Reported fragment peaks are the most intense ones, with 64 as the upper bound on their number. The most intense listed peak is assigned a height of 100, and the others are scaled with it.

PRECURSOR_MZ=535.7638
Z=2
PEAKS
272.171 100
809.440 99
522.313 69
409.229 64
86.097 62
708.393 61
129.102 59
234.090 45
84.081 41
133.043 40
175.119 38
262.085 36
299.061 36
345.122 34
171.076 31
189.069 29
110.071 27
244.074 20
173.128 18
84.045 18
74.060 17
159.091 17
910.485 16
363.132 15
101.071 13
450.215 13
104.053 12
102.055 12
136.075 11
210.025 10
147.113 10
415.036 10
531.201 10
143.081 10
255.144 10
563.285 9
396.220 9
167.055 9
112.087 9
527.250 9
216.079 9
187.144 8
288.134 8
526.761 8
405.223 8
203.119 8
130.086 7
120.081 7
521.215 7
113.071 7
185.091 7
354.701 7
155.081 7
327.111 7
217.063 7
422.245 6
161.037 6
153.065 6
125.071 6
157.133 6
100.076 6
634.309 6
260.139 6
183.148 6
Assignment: C(+57.02)TTWLHPR (confident, 99%)
Modified residues: carbamidomethylation on C1 | Calculated monoisotopic mass: 1069.5127 Da | Matched intensity: 64% | Backbone bonds with an ion: 7 of 7 | Protein match: Pleckstrin homology domain-containing family A member 7 (Plekha7, Q3UIL6) | Location: 33-40 | Residues the ladder does not order: none
Annotated peaks: immonium T 74.060, immonium L/I 86.097, immonium H 110.071, immonium R-NH3 112.087, a1 133.043, immonium W 159.091, y1 175.119, a2 234.090, b2-H2O 244.074, y2-NH3 255.144, internal TW-CO 260.139, b2 262.085, y2 272.171, internal TW 288.134, b3-H2O 345.122, y5 2+ 354.701, b3 363.132, y6-H2O 2+ 396.220, y6 2+ 405.223, y3 409.229, y4 522.313, parent-H2O 2+ 526.761, parent-NH3 2+ 527.250, b4-H2O 531.201, y5 708.393, y6 809.440, y7 910.485

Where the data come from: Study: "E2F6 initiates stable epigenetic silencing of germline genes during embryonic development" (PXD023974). The material is from Mus musculus. Sample details: strain: E14TG2a embryonic stem cells; material: nuclear extract; genotype: 3xHA-E2F6 expressing; treatment: anti-HA immunoprecipitation. Which instrument? Q Exactive Plus.